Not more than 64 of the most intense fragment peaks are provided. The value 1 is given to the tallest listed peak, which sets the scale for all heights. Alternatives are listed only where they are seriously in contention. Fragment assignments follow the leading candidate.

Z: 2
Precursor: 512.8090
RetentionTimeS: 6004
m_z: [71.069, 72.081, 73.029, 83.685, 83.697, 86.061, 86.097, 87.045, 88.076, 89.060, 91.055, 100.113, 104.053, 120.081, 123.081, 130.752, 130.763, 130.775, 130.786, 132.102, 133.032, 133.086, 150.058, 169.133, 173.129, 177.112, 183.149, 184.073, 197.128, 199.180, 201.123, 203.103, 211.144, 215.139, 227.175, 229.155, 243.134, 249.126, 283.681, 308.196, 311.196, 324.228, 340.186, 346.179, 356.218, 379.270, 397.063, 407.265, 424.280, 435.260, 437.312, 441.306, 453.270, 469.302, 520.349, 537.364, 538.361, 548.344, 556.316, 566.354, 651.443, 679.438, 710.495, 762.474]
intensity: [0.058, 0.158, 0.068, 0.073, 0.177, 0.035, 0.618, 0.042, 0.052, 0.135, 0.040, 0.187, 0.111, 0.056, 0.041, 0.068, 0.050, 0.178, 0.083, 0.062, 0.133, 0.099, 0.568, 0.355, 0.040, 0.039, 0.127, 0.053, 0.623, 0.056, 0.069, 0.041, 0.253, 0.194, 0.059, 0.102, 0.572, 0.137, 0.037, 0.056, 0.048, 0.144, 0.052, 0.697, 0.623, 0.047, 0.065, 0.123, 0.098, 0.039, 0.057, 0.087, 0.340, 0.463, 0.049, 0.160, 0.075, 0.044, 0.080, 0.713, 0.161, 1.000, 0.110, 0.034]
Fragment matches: {"150.058": "y1", "249.126": "y2", "346.179": "y3", "556.316": "y5", "243.134": "b2", "356.218": "b3", "469.302": "b4", "566.354": "b5", "679.438": "b6", "548.344": "b5-18", "215.139": "a2", "441.306": "a4", "538.361": "a5", "651.443": "a6", "169.133": "internal PV-28", "183.149": "internal LP-28", "197.128": "internal PV", "199.180": "internal IL-28", "211.144": "internal LP", "227.175": "internal IL", "308.196": "internal PLP", "324.228": "internal ILP", "407.265": "internal PLPV", "437.312": "internal ILPL", "453.270": "internal EILP", "72.081": "immonium V", "86.097": "immonium L/I", "104.053": "immonium M"}
Sequences that fit: {"IEILPLPVM": "near certain"}
Mods: none | Monoisotopic mass: 1023.6038 Da | Error: -0.4 ppm | Bonds covered: 7 of 8 | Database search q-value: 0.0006 | Protein: Protein OS-9 (OS9, Q13438) | Taxon: Homo sapiens | Measured neutral mass: 1023.603 Da | Residues whose order the peaks leave open: I1-E2

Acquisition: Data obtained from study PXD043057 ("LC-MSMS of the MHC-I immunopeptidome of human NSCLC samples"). Taxon: Homo sapiens. Experimental condition: material: lung tumor tissue; clinical group: non-small cell lung carcinoma; extract: MHC class I immunoprecipitation (W6/32), eluted peptides. These peptides were analyzed without prior protease digestion. Tandem mass spectra were obtained on orbitrap.